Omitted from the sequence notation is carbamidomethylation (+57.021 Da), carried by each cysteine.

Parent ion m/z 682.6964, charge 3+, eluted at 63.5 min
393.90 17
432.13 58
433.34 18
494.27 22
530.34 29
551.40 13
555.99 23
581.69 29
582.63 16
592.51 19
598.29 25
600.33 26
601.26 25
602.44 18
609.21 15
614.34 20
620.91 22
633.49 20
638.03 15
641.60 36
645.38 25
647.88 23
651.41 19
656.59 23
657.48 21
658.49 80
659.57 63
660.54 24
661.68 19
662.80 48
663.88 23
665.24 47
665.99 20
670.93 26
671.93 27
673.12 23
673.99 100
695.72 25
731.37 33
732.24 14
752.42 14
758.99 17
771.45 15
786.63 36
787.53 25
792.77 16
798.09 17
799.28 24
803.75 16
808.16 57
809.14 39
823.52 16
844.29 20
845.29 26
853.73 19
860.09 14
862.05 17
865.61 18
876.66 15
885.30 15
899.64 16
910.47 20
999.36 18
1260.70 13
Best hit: RCDPAMLTDSLKQIIER (near certain)
Modified residues: only the fixed ones; Theoretical neutral mass: 2045.0398 Da; Intensity explained: 26%; Bonds covered: 9 of 16; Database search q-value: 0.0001; Measured neutral mass: 2045.067 Da
Ion assignments: y6 2+ = 393.90 | b3 = 432.13 | y4 = 530.34 | y9 2+ = 551.40 | b5 = 600.33 | y5 = 658.49 | b6 = 731.37 | b6 M+1 = 732.24 | b13 2+ = 758.99 | y6 = 786.63 | y14 2+ = 808.16 | y15 2+ = 865.61 | y7 = 899.64 | b11 = 1260.70

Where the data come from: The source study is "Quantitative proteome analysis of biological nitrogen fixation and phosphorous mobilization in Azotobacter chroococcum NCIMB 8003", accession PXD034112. Experimental condition: organism: Azotobacter chroococcum; strain: NCIMB 8003; material: cells. Proteolysis: trypsin. Data were collected with CID fragmentation on Orbitrap Fusion. Low-resolution MS/MS; allow 0.5 m/z on fragment masses.